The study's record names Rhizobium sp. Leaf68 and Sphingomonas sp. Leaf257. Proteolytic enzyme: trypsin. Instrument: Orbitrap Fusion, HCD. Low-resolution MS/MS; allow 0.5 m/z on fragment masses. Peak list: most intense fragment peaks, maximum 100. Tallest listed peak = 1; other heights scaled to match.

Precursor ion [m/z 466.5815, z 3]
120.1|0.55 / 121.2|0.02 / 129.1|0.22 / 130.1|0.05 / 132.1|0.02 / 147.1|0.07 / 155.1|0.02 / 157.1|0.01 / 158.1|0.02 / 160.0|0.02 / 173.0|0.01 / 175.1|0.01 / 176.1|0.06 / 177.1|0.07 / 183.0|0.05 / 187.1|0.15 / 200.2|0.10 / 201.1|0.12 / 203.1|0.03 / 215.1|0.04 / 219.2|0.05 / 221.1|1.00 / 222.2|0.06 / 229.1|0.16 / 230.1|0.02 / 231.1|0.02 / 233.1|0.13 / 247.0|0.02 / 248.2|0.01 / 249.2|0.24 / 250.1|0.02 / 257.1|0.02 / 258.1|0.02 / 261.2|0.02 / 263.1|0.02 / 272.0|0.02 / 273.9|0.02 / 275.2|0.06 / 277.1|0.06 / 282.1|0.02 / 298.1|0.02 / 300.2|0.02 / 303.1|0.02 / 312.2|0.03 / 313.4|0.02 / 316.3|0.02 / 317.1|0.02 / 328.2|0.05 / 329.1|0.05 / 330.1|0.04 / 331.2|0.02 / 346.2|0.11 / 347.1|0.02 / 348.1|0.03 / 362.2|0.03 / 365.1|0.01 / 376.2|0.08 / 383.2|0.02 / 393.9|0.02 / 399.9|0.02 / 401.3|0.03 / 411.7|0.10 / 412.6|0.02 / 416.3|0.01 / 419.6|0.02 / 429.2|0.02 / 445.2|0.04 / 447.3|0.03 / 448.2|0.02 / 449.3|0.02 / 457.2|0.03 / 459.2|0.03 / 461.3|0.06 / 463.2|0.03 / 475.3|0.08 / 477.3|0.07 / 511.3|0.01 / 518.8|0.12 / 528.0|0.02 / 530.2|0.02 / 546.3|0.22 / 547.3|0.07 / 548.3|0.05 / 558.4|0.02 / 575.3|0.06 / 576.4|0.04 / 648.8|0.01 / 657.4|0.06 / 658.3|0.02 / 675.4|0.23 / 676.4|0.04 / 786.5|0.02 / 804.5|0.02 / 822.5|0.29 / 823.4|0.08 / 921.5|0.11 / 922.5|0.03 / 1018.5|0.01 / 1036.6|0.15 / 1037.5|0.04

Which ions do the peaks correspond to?
147.1 is y1, 275.2 is y2, 346.2 is y3, 475.3 is y4, 546.3 is y5, 675.4 is y6, 822.5 is y7, 411.7 is y7^2, 921.5 is y8, 461.3 is y8^2, 1036.6 is y9, 518.8 is y9^2, 575.3 is y10^2, 249.2 is b2, 477.3 is b4, 129.1 is y1-H2O, 657.4 is y6-H2O, 231.1 is b2-H2O, 558.4 is b5-H2O, 221.1 is a2, 120.1 is immonium F, 547.3 is y5+i, 658.3 is y6-H2O+i, 676.4 is y6+i, 823.4 is y7+i, 922.5 is y8+i, 1037.5 is y9+i

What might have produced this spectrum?
TFIDVFEAEAKK (very high, 99%)

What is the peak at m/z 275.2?
m/z 275.2: y2, the last 2 residues (KK), charge 1+.

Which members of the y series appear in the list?
y1, y2, y3, y4, y5, y6, y7, y8, y9 and y10.

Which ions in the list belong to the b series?
b2 and b4.

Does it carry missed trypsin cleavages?
No cut occurred after K11, so the count is 1.